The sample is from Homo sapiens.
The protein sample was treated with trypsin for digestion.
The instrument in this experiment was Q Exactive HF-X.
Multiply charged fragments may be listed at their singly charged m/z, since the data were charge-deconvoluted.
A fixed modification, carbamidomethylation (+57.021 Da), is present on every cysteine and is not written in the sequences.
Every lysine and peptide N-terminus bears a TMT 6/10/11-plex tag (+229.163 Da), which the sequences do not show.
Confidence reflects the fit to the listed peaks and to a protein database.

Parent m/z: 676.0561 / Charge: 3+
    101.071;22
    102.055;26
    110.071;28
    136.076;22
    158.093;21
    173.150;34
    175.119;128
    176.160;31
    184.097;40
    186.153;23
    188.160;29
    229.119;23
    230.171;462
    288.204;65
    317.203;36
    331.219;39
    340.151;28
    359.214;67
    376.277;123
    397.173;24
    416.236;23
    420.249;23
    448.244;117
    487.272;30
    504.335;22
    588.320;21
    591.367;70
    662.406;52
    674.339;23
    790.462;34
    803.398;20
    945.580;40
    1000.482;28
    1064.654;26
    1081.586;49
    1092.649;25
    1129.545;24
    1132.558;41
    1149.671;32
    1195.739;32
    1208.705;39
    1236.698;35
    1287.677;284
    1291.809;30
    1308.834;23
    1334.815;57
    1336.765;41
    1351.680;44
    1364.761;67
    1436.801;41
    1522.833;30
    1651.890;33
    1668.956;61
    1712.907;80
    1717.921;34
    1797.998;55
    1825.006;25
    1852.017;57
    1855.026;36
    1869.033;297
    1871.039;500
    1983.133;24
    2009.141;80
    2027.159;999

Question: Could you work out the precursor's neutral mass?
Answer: The neutral mass is 2025.146 Da, from (m/z − 1.00728) × 3.

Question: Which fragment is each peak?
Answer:
  376.277 y1 +K
  504.335 y2 +Q
  591.367 y3 +S
  662.406 y4 +A
  790.462 y5 +Q
  1081.586 y8 +FGS
  359.214 b1 +E
  416.236 b2 +G
  487.272 b3 +A
  588.320 b4 +T
  945.580 b5 +K
  1092.649 b6 +F
  1149.671 b7 +G
  1236.698 b8 +S
  1364.761 b9 +Q
  1522.833 b11 +AS
  331.219 a1
  1064.654 a6
  1208.705 a8
  1336.765 a9
  101.071 imm. Q
  102.055 imm. E
  230.171 cleaved tag

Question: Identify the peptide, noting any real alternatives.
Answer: EGATKFGSQASQK
Chance of being right: 99%

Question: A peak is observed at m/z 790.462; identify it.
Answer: m/z 790.462 is y5: the last 5 residues (QASQK), charge 1+.

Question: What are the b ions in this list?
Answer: b1, b2, b3, b4, b5, b6, b7, b8, b9 and b11.

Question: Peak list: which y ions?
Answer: y1, y2, y3, y4, y5 and y8.

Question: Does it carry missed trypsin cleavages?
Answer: 1 skipped, after K5.